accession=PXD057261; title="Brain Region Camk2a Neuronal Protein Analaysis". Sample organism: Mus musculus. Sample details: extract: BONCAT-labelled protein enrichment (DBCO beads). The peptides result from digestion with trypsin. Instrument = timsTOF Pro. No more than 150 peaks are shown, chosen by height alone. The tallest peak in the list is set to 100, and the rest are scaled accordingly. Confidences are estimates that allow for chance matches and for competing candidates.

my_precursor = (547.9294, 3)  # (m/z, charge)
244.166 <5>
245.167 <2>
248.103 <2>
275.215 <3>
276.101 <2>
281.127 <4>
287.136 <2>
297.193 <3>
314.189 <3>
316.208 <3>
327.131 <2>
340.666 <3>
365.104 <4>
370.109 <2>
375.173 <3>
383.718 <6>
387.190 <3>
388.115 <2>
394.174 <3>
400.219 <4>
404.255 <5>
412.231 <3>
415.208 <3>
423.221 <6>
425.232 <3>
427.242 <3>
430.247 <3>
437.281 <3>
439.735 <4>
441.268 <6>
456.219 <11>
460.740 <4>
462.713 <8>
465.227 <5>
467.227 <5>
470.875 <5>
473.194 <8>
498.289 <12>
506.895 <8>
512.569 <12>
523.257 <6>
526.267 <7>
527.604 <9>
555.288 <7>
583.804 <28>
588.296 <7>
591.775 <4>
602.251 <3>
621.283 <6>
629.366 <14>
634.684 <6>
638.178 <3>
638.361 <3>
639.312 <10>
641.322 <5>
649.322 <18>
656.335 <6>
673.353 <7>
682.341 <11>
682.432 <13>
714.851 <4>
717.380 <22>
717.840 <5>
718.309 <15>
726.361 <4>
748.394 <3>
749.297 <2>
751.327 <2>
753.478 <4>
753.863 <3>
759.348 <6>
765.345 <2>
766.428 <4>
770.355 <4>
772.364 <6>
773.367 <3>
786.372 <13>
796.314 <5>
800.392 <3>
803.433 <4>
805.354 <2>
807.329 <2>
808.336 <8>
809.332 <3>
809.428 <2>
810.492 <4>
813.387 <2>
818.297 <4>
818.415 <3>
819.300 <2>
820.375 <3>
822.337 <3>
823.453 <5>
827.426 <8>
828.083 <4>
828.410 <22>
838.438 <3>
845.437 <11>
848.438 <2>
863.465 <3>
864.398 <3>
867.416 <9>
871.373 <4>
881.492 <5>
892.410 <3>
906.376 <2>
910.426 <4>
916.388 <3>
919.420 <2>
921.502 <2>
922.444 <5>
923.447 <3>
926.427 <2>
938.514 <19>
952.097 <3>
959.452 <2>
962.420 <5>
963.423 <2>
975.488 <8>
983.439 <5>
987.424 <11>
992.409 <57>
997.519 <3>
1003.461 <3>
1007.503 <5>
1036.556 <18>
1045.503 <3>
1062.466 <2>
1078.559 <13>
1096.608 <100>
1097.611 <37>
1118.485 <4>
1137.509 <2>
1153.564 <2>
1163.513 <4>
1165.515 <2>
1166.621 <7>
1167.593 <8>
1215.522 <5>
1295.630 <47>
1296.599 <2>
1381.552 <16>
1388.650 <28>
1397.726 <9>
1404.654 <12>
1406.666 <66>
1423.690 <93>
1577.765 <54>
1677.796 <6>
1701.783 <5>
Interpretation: AM[Oxidation]QESQQGHKGEAPK
Probability correct: 0.98
Mods: oxidation on M2
Calculated monoisotopic mass: 1640.7577 Da
Error: +5.3 ppm
Explained intensity: 23%
Bond coverage: 7 of 14
Source protein: SH3 and multiple ankyrin repeat domains protein 2 (Shank2, Q80Z38)
Residues: 851-865
Organism: Mus musculus
Neutral mass: 1640.766 Da
Order not fixed by the main ion series: A1-M2, S5-Q7, K10-A13, P14-K15
Marked peaks: 244.166 -> y(2), 297.193 -> y(3)-H2O, 383.718 -> y(7)++, 412.231 -> y(8)++, 583.804 -> y(11)++, 629.366 -> y(6), 639.312 -> y(12)-H2O++, 766.428 -> y(7), 823.453 -> y(8), 1166.621 -> y(11), 1295.630 -> y(12), 1406.666 -> y(13)-NH3, 1423.690 -> y(13)